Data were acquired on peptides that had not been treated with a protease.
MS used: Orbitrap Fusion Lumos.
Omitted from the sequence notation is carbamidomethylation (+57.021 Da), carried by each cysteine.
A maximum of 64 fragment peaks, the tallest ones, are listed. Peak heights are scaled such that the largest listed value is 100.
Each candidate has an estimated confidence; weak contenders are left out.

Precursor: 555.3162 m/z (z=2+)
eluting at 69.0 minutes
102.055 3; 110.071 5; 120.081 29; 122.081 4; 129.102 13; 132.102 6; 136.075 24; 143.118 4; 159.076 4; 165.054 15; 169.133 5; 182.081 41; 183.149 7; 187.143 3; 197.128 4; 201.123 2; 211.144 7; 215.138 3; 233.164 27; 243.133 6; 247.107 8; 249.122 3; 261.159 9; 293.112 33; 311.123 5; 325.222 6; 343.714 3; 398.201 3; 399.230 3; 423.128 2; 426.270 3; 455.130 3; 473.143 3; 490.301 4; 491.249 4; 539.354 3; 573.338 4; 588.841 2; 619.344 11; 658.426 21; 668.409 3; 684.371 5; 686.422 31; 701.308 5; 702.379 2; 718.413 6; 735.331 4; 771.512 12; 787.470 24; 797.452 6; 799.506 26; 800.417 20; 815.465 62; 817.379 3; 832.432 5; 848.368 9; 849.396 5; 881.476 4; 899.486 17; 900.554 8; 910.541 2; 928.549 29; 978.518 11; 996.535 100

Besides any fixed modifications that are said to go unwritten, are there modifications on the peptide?
No reportable modification.

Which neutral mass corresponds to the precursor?
First m/z − 1.00728, then × 2: 1108.618 Da.

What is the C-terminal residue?
Tyrosine, symbol Y.

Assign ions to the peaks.
- y1, 182.08
- y2, 311.12
- y6, 800.42
- y7, 899.49
- y8, 996.54
- b2, 211.14
- b5, 539.35
- b6, 686.42
- b6++, 343.71
- b7, 799.51
- b8, 928.55
- y2-H2O, 293.11
- y7-H2O, 881.48
- y8-H2O, 978.52
- b6-H2O, 668.41
- b8-H2O, 910.54
- a2, 183.15
- a6, 658.43
- a7, 771.51
- a8, 900.55
- int. PV-CO, 169.13
- int. PV, 197.13
- int. LE-CO, 215.14
- int. FL-CO, 233.16
- int. LE, 243.13
- int. TF, 249.12
- int. FL, 261.16
- int. PVK, 325.22
- int. PVKT, 426.27
- int. KTFL, 490.30
- int. TFLE, 491.25
- int. PVKTF, 573.34
- imm(E), 102.06
- imm(F), 120.08
- imm(Y), 136.08

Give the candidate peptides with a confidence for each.
* LPVKTFLEY (confidence 0.99)